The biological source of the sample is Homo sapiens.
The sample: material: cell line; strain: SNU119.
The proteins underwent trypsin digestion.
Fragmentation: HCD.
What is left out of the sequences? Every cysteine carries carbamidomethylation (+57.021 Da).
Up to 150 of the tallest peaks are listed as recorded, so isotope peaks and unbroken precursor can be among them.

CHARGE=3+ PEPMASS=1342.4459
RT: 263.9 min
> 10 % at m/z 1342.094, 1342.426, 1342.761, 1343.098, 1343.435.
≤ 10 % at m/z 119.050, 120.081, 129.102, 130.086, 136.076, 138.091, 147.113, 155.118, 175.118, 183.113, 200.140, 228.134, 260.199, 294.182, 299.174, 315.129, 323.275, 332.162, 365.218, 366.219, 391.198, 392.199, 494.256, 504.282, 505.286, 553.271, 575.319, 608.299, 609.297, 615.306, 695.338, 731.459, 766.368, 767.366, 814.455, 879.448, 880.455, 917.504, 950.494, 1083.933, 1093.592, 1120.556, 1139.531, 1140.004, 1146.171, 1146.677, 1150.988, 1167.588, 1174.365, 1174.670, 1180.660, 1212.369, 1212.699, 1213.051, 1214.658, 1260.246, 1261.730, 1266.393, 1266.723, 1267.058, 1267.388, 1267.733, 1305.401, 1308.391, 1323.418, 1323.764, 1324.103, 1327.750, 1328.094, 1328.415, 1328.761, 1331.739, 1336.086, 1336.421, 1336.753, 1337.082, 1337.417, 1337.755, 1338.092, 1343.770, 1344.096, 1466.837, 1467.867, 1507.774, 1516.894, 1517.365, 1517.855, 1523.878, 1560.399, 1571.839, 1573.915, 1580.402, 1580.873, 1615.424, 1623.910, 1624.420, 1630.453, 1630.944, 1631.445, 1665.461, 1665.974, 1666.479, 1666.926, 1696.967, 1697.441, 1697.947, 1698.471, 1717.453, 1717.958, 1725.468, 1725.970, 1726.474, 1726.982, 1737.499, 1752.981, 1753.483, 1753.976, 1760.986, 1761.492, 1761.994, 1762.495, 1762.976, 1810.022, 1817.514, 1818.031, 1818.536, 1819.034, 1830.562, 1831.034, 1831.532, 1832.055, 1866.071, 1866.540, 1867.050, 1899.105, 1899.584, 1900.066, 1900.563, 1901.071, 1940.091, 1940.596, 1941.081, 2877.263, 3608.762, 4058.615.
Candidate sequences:
  NLYIAGFSLLLSFLLRRLVTLISQQATLLASNEAFK at M+1 (65%)
  NLYIAGFSLLLSFLLRRLVTLISQ(deam)QATLLASNEAFK (15%)
  NLYIAGFSLLLSFLLRRLVTLISQQ(deam)ATLLASNEAFK (10%)
Source protein: B-cell receptor-associated protein 31 (BCAP31, P51572); Taxon: Homo sapiens; Neutral mass: 4024.316 Da (M+1 peak)
Matched peaks for the leading candidate: 147.113 y(1), 294.182 y(2), 365.218 y(3), 183.113 y(3)²⁺, 494.256 y(4), 608.299 y(5), 695.338 y(6), 766.368 y(7), 879.448 y(8), 1093.592 y(10), 1507.774 y(14), 1466.837 y(26)²⁺, 1696.967 y(30)²⁺, 1725.468 y(31)²⁺, 1760.986 y(32)²⁺, 1899.105 y(34)²⁺, 1266.393 y(34)³⁺, 228.134 b(2), 391.198 b(3), 504.282 b(4), 575.319 b(5), 1146.171 b(20)²⁺, 1516.894 b(27)²⁺, 1665.461 b(30)²⁺, 1830.562 b(33)²⁺, 1866.071 b(34)²⁺, 129.102 y(1)-H2O, 130.086 y(1)-NH3, 615.306 b(6)-NH3, 200.140 a(2), 1336.086 prec-H2O³⁺, 315.129 int. NEA, 120.081 immonium F, 136.076 immonium Y, 366.219 y(3) M+1, 392.199 b(3) M+1, 505.286 b(4) M+1, 609.297 y(5) M+1, 767.366 y(7) M+1, 880.455 y(8) M+1, 1146.677 b(20)²⁺ M+1, 1266.723 y(34)³⁺ M+1, 1267.058 y(34)³⁺ M+2, 1267.388 y(34)³⁺ M+3, 1336.421 prec-H2O³⁺ M+1, 1336.753 prec-H2O³⁺ M+2, 1337.082 prec-H2O³⁺ M+3, 1665.974 b(30)²⁺ M+1, 1666.479 b(30)²⁺ M+2, 1725.970 y(31)²⁺ M+1, 1726.474 y(31)²⁺ M+2, 1726.982 y(31)²⁺ M+3, 1761.492 y(32)²⁺ M+1, 1761.994 y(32)²⁺ M+2, 1762.495 y(32)²⁺ M+3